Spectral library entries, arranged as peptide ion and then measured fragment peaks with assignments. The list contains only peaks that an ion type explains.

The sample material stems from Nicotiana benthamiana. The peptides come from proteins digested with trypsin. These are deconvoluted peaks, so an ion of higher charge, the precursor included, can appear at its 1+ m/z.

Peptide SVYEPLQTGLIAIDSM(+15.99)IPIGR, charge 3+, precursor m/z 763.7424
-----
* 101.071 (8) imm(Q)
* 102.055 (6) imm(E)
* 136.076 (34) imm(Y)
* 157.133 (10) int. IA-28
* 159.113 (33) a2
* 175.119 (12) y1
* 183.149 (9) int. PL-28
* 185.128 (7) int. IA
* 187.108 (22) b2
* 211.144 (6) int. PL
* 232.141 (7) y2
* 293.113 (14) int. YE
* 339.202 (13) int. PLQ
* 350.171 (15) b3
* 442.277 (53) y4
* 555.360 (6) y5
* 610.354 (11) int. PLQTGL
* 702.398 (10) y6
* 725.428 (8) y7-64
* 789.432 (19) y7
* 840.457 (29) y8-64
* 904.454 (100) y8
* 953.544 (14) y9-64
* 975.476 (16) b9
* 1017.538 (60) y9
* 1024.583 (9) y10-64
* 1070.556 (17) b10-18
* 1088.569 (70) b10
-----
Certainty: 99%

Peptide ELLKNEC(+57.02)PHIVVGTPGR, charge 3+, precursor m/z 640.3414
-----
* 110.071 (12) imm(H)
* 171.149 (81) int. VV-28
* 175.119 (14) y1
* 185.164 (8) int. IV-28
* 199.144 (81) int. VV
* 213.160 (13) int. IV
* 215.139 (40) a2
* 225.123 (8) b2-18
* 242.186 (9) int. LK
* 243.134 (39) b2
* 312.228 (30) int. IVV
* 329.193 (8) y3
* 468.275 (8) y9(2+)
* 487.261 (30) y5
* 586.330 (50) y6
* 596.817 (7) y11(2+)
* 685.398 (100) y7
* 780.477 (8) y8-18
* 798.483 (38) y8
* 887.428 (8) b7
* 1032.597 (31) y10
* 1093.548 (43) a9
* 1103.528 (40) b9-18
* 1121.541 (75) b9
* 1206.628 (18) a10
* 1216.607 (14) b10-18
* 1234.622 (28) b10
* 1315.682 (12) b11-18
* 1321.674 (7) y12
* 1333.687 (17) b11
* 1435.709 (70) y13
* 1563.807 (69) y14
* 1676.889 (49) y15
-----
Certainty: 99%

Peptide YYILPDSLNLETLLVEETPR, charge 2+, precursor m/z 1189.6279
-----
* 136.076 (4) imm(Y)
* 199.180 (1) int. IL-28
* 213.087 (1) int. PD
* 227.175 (1) int. IL
* 272.171 (4) y2
* 277.154 (2) int. YI
* 299.139 (13) a2
* 300.119 (2) int. PDS
* 327.134 (55) b2
* 373.219 (4) y3
* 390.239 (3) int. YIL
* 413.202 (2) int. LPDS
* 440.218 (39) b3
* 502.261 (3) y4
* 525.307 (2) a4
* 527.245 (2) int. PDSLN
* 553.300 (4) b4
* 631.304 (10) y5
* 640.331 (3) int. PDSLNL
* 730.372 (7) y6
* 843.456 (8) y7
* 852.411 (2) b7
* 956.539 (5) y8
* 965.492 (2) b8
* 1057.587 (10) y9
* 1186.630 (14) y10
* 1299.713 (8) y11
* 1413.757 (16) y12
* 1526.843 (5) y13
* 1613.871 (7) y14
* 1728.899 (4) y15
* 1807.940 (7) y16-18
* 1825.952 (100) y16
* 1921.018 (2) y17-18
* 1939.035 (21) y17
-----
Certainty: 99%

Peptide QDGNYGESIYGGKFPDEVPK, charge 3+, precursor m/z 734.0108
-----
* 101.071 (15) a1
* 120.081 (7) imm(F)
* 129.102 (24) y1-18
* 136.076 (30) imm(Y)
* 147.113 (12) y1
* 172.072 (8) int. GN
* 216.098 (5) a2
* 226.082 (5) b2-18
* 226.155 (13) y2-18
* 227.066 (11) b2-17
* 244.093 (11) b2
* 244.165 (100) y2
* 342.130 (6) int. PDE
* 343.234 (7) y3
* 398.130 (20) b4-17
* 441.198 (5) int. PDEV
* 472.277 (11) y4
* 561.194 (20) b5-17
* 684.356 (26) y6
* 831.422 (22) y7
* 833.302 (12) b8-18
* 946.389 (10) b9-18
* 1016.543 (11) y9
* 1073.561 (44) y10
* 1109.448 (7) b10-18
* 1236.626 (58) y11
* 1349.717 (7) y12
* 1436.741 (34) y13
* 1498.656 (9) b14-18
* 1547.771 (5) y14-18
* 1565.785 (18) y14
* 1604.798 (6) y15-18
* 1622.805 (78) y15
* 1785.868 (38) y16
* 1839.782 (5) b17-18
* 1938.848 (7) b18-18
* 1956.932 (19) y18
* 2071.959 (16) y19
-----
Certainty: 99%